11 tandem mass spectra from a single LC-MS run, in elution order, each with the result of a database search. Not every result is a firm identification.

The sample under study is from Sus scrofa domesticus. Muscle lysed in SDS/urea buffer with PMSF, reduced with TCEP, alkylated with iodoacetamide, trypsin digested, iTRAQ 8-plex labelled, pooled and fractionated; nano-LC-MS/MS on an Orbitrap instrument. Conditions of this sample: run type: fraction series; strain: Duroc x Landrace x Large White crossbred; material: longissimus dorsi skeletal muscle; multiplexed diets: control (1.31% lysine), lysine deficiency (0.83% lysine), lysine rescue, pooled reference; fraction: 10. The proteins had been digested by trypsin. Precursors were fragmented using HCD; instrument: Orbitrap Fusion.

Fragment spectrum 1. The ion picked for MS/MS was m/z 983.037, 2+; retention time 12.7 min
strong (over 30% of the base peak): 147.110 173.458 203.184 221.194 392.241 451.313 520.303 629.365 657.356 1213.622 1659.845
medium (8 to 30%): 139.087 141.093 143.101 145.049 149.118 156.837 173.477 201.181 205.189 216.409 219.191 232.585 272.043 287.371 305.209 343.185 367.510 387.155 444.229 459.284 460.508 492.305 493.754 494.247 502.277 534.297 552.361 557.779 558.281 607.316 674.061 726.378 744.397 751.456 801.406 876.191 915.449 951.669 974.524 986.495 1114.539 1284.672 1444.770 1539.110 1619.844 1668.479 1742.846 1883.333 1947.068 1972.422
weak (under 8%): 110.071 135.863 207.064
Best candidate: (itraq8)-SQHSGNAQVAQTK(itraq8) with an M+1 precursor
Est. probability: 0.99
Alternative assignments: -
Fragment matches: 451.31: y1, 552.36: y2, 751.46: y4, 1444.77: y11, 392.24: b1, 520.30: b2, 657.36: b3, 744.40: b4, 801.41: b5, 915.45: b6, 986.50: b7, 493.75: b7 2+, 1114.54: b8, 557.78: b8 2+, 1213.62: b9, 607.32: b9 2+, 1284.67: b10, 726.38: b4-H2O, 492.31: a2, 629.37: a3, 110.07: imm(H), 305.21: whole tag, 558.28: b8 2+ iso1

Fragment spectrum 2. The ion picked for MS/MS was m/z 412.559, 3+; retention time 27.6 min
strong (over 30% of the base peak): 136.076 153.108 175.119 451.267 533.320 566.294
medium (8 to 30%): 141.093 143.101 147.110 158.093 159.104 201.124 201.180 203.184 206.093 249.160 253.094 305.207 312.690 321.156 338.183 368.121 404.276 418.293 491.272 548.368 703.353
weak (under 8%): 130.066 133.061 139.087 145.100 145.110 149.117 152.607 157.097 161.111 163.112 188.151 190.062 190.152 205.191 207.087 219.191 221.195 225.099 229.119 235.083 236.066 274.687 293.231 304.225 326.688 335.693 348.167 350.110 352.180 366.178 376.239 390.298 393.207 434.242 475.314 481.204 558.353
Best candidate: (itraq8)-IDHDLYR
Est. probability: 0.99
Alternative assignments: -
Fragment matches: 175.12: y1, 338.18: y2, 451.27: y3, 566.29: y4, 703.35: y5, 352.18: y5 2+, 418.29: b1, 533.32: b2, 335.69: b3 2+, 393.21: b4 2+, 158.09: y1-NH3, 321.16: y2-NH3, 434.24: y3-NH3, 326.69: b3-H2O 2+, 390.30: a1, 366.18: internal-HDL, 368.12: internal-DHD, 481.20: internal-DHDL, 136.08: imm(Y)

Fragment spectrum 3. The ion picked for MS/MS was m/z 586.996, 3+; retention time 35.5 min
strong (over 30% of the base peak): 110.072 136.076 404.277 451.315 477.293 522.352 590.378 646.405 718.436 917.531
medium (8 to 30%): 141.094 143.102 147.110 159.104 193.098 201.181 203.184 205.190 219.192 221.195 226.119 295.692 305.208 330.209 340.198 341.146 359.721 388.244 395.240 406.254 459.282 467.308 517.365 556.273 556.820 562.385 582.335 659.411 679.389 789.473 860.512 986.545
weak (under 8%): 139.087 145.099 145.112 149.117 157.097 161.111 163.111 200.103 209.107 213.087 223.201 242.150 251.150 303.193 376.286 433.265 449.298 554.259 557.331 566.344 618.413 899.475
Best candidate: (itraq8)-TAIQAAGYP(ox)DK(itraq8)
Est. probability: 0.70
Alternative assignments: -
Fragment matches: 451.32: y1, 566.34: y2, 679.39: y3, 340.20: y3 2+, 899.48: y5, 406.25: b1, 477.29: b2, 590.38: b3, 718.44: b4, 789.47: b5, 860.51: b6, 917.53: b7, 459.28: b2-H2O, 449.30: a2, 562.39: a3, 200.10: internal-QA, 242.15: internal-IQ, 136.08: imm(Y)

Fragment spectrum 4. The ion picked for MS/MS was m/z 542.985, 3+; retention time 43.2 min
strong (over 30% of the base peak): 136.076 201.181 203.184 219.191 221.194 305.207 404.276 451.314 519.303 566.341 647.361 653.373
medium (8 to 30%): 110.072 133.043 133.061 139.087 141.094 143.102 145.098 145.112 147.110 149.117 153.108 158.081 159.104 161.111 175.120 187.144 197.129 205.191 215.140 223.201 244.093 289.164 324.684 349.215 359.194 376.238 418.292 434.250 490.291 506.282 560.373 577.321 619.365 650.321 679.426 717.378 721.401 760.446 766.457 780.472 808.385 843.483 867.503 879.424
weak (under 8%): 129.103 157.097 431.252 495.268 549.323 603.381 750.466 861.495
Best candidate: (itraq8)-VN(deam)QITLSDK(itraq8)
Est. probability: 0.99
Alternative assignments: -
Fragment matches: 451.31: y1, 566.34: y2, 653.37: y3, 766.46: y4, 867.50: y5, 434.25: y5 2+, 404.28: b1, 519.30: b2, 647.36: b3, 760.45: b4, 861.50: b5, 843.48: b5-H2O, 619.37: a3

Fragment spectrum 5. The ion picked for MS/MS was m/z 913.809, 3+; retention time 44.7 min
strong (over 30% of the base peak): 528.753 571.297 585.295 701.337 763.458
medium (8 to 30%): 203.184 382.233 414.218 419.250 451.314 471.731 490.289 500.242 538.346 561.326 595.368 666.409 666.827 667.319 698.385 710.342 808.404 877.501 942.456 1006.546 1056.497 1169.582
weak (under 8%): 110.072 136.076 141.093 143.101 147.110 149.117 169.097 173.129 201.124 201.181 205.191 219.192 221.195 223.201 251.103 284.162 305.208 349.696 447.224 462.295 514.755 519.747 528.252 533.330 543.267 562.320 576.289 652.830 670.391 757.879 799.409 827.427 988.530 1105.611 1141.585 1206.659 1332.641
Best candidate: (itraq8)-NAAHEDGGIYSLTVENPAGSK(itraq8) with an M+1 precursor
Est. probability: 0.99
Alternative assignments: -
Fragment matches: 451.31: y1, 538.35: y2, 595.37: y3, 666.41: y4, 763.46: y5, 382.23: y5 2+, 877.50: y6, 1006.55: y7, 1105.61: y8, 1206.66: y9, 419.25: b1, 490.29: b2, 561.33: b3, 698.39: b4, 349.70: b4 2+, 827.43: b5, 414.22: b5 2+, 942.46: b6, 471.73: b6 2+, 500.24: b7 2+, 1056.50: b8, 528.75: b8 2+, 1169.58: b9, 585.30: b9 2+, 1332.64: b10, 666.83: b10 2+, 710.34: b11 2+, 988.53: y7-H2O, 519.75: b8-H2O 2+, 576.29: b9-H2O 2+, 701.34: b11-H2O 2+, 757.88: b12-H2O 2+, 808.40: b13-H2O 2+, 462.30: a2, 533.33: a3, 670.39: a4, 1141.59: a9, 169.10: internal-PA, 173.13: internal-SL-CO, 201.12: internal-SL, 251.10: internal-YS, 110.07: imm(H), 136.08: imm(Y)

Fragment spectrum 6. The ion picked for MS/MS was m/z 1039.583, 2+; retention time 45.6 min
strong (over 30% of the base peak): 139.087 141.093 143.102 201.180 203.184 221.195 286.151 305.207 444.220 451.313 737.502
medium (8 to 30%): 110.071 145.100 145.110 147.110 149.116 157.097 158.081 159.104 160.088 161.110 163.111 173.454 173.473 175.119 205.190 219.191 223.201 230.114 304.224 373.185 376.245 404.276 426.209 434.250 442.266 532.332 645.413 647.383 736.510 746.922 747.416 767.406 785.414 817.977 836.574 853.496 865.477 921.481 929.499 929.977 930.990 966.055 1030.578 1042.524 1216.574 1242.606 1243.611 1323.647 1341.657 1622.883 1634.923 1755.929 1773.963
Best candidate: (itraq8)-K(itraq8)VAEQELLDASE(-h2o)R
Est. probability: 0.75
Alternative assignments: (itraq8)-K(itraq8)VAEQELLDAS(-h2o)ER (0.15)
Fragment matches, taking the likeliest candidate: 175.12: y1, 286.15: y2, 373.19: y3, 444.22: y4, 785.41: y7, 1042.52: y9, 1242.61: y11, 1341.66: y12, 737.50: b1, 836.57: b2, 647.38: b6 2+, 817.98: b9 2+, 853.50: b10 2+, 426.21: y4-H2O, 767.41: y7-H2O, 1323.65: y12-H2O, 1030.58: p-H2O 2+, 1243.61: y11 iso1

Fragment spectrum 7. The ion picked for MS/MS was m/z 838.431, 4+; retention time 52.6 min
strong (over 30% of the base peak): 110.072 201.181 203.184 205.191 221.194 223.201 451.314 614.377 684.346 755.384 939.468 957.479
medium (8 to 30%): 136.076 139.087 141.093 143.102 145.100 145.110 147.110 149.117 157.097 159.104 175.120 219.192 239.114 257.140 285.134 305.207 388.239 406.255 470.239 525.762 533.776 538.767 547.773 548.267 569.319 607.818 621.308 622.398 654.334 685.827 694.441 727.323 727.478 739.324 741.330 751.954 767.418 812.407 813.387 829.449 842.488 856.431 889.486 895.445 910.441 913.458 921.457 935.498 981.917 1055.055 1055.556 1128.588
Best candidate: (itraq8)-TYDATTHFETTC(cam)DDIK(itraq8)DIYK(itraq8) with an M+1 precursor
Est. probability: 0.99
Alternative assignments: -
Fragment matches: 451.31: y1, 614.38: y2, 842.49: y4, 694.44: y6 2+, 751.95: y7 2+, 889.49: y9 2+, 1055.06: y12 2+, 1128.59: y13 2+, 406.26: b1, 569.32: b2, 684.35: b3, 755.38: b4, 856.43: b5, 957.48: b6, 547.77: b7 2+, 621.31: b8 2+, 685.83: b9 2+, 981.92: b14 2+, 939.47: b6-H2O, 538.77: b7-H2O 2+, 239.11: internal-TH, 257.14: internal-HF-CO, 285.13: internal-HF, 110.07: imm(H), 136.08: imm(Y), 1055.56: y12 2+ iso1

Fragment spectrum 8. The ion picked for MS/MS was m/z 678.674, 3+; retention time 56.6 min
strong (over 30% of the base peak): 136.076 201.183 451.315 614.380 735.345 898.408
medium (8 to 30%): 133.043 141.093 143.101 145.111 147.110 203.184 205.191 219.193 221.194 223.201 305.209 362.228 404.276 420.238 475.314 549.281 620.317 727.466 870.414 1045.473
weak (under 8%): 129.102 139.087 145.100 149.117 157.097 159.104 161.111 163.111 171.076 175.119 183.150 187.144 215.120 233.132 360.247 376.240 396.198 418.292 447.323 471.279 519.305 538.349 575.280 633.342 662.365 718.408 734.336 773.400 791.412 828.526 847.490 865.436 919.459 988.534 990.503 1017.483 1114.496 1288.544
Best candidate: (itraq8)-DEADYFC(cam)TLYK(itraq8) with an M+1 precursor
Est. probability: 0.99
Alternative assignments: -
Fragment matches: 451.32: y1, 614.38: y2, 727.47: y3, 988.53: y5, 420.24: b1, 549.28: b2, 620.32: b3, 735.35: b4, 898.41: b5, 1045.47: b6, 1288.54: b8-H2O, 870.41: a5, 1017.48: a6, 133.04: imm(C(cam)), 136.08: imm(Y)

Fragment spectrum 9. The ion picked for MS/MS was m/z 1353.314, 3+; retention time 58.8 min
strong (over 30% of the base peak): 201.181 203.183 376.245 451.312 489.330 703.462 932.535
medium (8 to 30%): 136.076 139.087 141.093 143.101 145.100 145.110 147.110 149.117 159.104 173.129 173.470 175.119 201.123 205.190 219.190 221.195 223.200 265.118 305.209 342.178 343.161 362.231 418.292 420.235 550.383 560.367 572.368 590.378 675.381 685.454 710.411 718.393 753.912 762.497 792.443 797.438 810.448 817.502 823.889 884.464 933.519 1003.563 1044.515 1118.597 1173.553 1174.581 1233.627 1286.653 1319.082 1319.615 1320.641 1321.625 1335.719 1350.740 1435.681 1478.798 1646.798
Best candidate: (itraq8)-ALTINDADDSDAGTYTVTVENANNLEC(cam)SSC(cam)VK(itraq8) with an M+2 precursor
Est. probability: 0.85
Alternative assignments: (itraq8)-ALTINDADDSDAGTYTVTVEN(deam)ANNLEC(cam)SSC(cam)VK(itraq8) with an M+1 precursor (0.05)
Fragment matches, taking the likeliest candidate: 451.31: y1, 550.38: y2, 710.41: y3, 797.44: y4, 884.46: y5, 1044.52: y6, 1173.55: y7, 1286.65: y8, 376.25: b1, 489.33: b2, 590.38: b3, 703.46: b4, 817.50: b5, 932.54: b6, 1003.56: b7, 1118.60: b8, 1233.63: b9, 1320.64: b10, 1435.68: b11, 572.37: b3-H2O, 685.45: b4-H2O, 1646.80: b14-H2O, 173.13: internal-TV-CO, 201.12: internal-TV, 265.12: internal-TY, 342.18: internal-NNL, 343.16: internal-IND, 136.08: imm(Y), 305.21: whole tag

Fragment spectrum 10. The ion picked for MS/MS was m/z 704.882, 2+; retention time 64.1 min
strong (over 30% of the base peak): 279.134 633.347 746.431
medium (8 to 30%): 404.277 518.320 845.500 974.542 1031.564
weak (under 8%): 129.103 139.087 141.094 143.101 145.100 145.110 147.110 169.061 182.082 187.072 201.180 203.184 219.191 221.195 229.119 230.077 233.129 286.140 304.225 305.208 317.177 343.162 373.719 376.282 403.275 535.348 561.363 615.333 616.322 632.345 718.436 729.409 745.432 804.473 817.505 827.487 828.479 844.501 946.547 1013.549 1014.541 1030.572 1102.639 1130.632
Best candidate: (itraq8)-VNDLVEGVPY
Est. probability: 0.99
Alternative assignments: -
Fragment matches: 182.08: y1, 279.13: y2, 404.28: b1, 518.32: b2, 633.35: b3, 746.43: b4, 845.50: b5, 974.54: b6, 1031.56: b7, 1130.63: b8, 615.33: b3-H2O, 616.32: b3-NH3, 729.41: b4-NH3, 827.49: b5-H2O, 828.48: b5-NH3, 1013.55: b7-H2O, 1014.54: b7-NH3, 376.28: a1, 718.44: a4, 817.51: a5, 946.55: a6, 1102.64: a8, 169.06: internal-EG-H2O, 187.07: internal-EG, 229.12: internal-DL, 230.08: internal-ND, 286.14: internal-VEG, 343.16: internal-NDL

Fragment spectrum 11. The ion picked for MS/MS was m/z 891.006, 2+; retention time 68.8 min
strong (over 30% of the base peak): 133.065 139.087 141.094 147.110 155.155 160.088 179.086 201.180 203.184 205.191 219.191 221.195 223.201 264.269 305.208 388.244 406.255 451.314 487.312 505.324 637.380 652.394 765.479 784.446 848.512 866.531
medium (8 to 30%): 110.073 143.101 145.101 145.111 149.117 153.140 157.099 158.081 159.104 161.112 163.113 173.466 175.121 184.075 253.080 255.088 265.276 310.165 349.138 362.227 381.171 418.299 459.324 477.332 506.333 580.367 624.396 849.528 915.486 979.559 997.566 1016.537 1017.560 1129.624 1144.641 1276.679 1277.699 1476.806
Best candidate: (itraq8)-TVFLTMFGEK(itraq8)
Est. probability: 0.99
Alternative assignments: -
Fragment matches: 451.31: y1, 580.37: y2, 637.38: y3, 784.45: y4, 915.49: y5, 1016.54: y6, 1129.62: y7, 1276.68: y8, 406.26: b1, 505.32: b2, 652.39: b3, 765.48: b4, 866.53: b5, 997.57: b6, 1144.64: b7, 487.31: b2-H2O, 848.51: b5-H2O, 979.56: b6-H2O, 477.33: a2, 624.40: a3